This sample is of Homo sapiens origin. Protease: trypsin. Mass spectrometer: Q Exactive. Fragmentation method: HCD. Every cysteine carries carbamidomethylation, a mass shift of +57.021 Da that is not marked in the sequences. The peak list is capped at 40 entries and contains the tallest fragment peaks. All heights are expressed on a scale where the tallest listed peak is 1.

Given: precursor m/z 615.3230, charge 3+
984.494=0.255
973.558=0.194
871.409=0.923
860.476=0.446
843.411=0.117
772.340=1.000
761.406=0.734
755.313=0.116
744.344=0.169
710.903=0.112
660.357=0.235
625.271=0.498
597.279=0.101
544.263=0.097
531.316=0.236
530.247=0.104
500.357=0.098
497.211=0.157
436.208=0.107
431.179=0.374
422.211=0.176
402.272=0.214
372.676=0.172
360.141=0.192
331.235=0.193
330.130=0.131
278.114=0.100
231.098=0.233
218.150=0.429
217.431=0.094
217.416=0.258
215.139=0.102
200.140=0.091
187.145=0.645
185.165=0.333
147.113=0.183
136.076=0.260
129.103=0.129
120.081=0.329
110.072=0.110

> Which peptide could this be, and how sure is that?
NSSHAGAFVIVTEEAIAK [99%]

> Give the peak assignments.
immonium H (110.072), immonium F (120.081), y1-H2O (129.103), y1 (147.113), y2-H2O (200.140), y2 (218.150), int(TE) (231.098), int(EEA) (330.130), y3 (331.235), int(TEE) (360.141), y4 (402.272), int(TEEA) (431.179), b9(2+) (436.208), b5 (497.211), y5 (531.316), a7 (597.279), b7 (625.271), y6 (660.357), a8 (744.344), b8-NH3 (755.313), y7 (761.406), b8 (772.340), a9 (843.411), y8 (860.476), b9 (871.409), y9 (973.558), b10 (984.494)

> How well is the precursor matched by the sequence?
Referenced to the computed m/z of 615.3231, the error is -0.2 ppm.

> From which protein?
Alanine--tRNA ligase, cytoplasmic (AARS1, P49588), residues 730 to 747.

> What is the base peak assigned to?
mz=772.340; ion=b8; description=the first 8 residues (NSSHAGAF), charge 1+